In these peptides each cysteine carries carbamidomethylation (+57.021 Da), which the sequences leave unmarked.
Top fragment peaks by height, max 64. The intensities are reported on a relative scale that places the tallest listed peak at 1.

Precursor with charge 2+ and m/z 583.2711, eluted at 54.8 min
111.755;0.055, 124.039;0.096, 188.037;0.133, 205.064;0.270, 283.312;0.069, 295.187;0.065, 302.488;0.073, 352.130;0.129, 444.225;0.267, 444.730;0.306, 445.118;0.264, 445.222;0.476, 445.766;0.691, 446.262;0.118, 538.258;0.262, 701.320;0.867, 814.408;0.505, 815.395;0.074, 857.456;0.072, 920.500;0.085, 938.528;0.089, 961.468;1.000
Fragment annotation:
  205.064 b2
  352.130 b3
  538.258 y4
  701.320 y5
  814.408 y6
  961.468 y7
Potential peptides:
* GM(+15.99)FLYEYAR [99%]
Calculated mass: 1164.5274 Da
Precursor mass error: +0.2 ppm
Explained intensity: 51%
Cleavages seen: 4 of 8
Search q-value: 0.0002
Protein: Albumin (ALB, P02768)
Precursor neutral mass: 1164.528 Da
Termini: one end was not made by the enzyme
Order not fixed by the main ion series: G1-M2, E6-R9

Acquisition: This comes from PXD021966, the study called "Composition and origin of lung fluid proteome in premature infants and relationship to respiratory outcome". In terms of species, the sample is from Homo sapiens. Tracheal aspirate supernatants and plasma reduced with DTT, alkylated with iodoacetamide, trypsin digested; label-free nanoUPLC (NanoAcquity) MS/MS on Q Exactive Plus; Protein Prospector quantitation. The sample: material: tracheal aspirate; clinical group: intubated premature infant with lung injury. The enzyme used for digestion was trypsin. Ion dissociation was performed by HCD.